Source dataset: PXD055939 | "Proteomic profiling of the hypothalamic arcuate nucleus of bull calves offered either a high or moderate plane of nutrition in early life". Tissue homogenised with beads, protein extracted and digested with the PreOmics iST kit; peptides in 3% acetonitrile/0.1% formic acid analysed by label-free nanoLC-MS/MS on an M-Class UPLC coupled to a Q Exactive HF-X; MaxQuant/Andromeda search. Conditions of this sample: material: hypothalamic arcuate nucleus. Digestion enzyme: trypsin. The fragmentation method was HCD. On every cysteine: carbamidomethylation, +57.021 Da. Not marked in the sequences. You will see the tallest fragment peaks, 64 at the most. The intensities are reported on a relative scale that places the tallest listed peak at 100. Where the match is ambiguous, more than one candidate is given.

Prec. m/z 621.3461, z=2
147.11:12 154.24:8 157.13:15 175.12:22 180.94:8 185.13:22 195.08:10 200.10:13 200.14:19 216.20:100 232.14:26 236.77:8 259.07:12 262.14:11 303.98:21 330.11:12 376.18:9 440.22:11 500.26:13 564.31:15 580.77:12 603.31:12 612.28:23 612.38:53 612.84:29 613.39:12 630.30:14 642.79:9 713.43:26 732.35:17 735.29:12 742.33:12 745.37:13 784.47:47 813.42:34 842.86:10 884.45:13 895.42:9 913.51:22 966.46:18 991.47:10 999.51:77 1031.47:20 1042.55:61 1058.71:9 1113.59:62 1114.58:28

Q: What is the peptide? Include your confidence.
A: KAEEATPVAAVR
Est. probability: 0.99

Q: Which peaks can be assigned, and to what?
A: 1113.59 y11 | 1042.55 y10 | 612.38 y6 | 784.47 y8 | 612.84 p-NH3++ | 713.43 y7 | 913.51 y9 | 175.12 y1 | 200.14 b2 | 630.30 b6 | 440.22 b4-H2O

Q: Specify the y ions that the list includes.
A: y1, y6, y7, y8, y9, y10 and y11.

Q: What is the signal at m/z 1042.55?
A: m/z 1042.55 = y10; the last 10 residues (EEATPVAAVR), charge 1+.